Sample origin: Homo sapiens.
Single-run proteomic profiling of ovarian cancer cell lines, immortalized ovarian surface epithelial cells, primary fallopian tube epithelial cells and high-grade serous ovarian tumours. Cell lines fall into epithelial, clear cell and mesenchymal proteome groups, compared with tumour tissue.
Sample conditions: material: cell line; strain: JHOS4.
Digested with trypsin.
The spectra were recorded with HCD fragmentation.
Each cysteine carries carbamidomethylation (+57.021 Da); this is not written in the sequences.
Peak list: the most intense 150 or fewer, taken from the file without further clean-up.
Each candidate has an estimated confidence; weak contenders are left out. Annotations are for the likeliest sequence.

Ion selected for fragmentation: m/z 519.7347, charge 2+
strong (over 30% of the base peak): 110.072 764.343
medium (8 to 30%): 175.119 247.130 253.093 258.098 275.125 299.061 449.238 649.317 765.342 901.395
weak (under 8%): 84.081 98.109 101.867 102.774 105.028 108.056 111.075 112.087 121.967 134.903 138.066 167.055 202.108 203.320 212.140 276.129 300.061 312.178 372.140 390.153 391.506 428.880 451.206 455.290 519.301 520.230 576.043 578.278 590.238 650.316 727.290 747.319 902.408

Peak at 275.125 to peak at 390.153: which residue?
The gap comes to 115.028. The residue that fits is aspartate (D), residue mass 115.027.

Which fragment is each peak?
imm. H 110.07
y(6) 764.34
b(2) 275.13
y(1) 175.12
y(5) 649.32
y(3) 449.24
y(7) 901.40
a(2) 247.13
internal HD 253.09
y(6) isotope 765.34
y(5) isotope 650.32
y(7)^2 451.21
y(4) 578.28
y(2) 312.18
b(3) 390.15
b(2) isotope 276.13
y(6)-NH3 747.32
b(5) 590.24
b(3)-H2O 372.14
imm. H isotope 111.08
b(6) 727.29
imm. R-NH3 112.09

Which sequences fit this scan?
HHDAEHHR
Confidence: confident, 99%

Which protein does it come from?
Transducin-like enhancer protein 1 (TLE1, Q04724), residues 185 to 192.

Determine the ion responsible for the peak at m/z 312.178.
The annotation at m/z 312.178 is y(2), which stands for the last 2 residues (HR), charge 1+.

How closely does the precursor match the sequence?
The calculated m/z comes out at 519.7343, for an error of +0.8 ppm.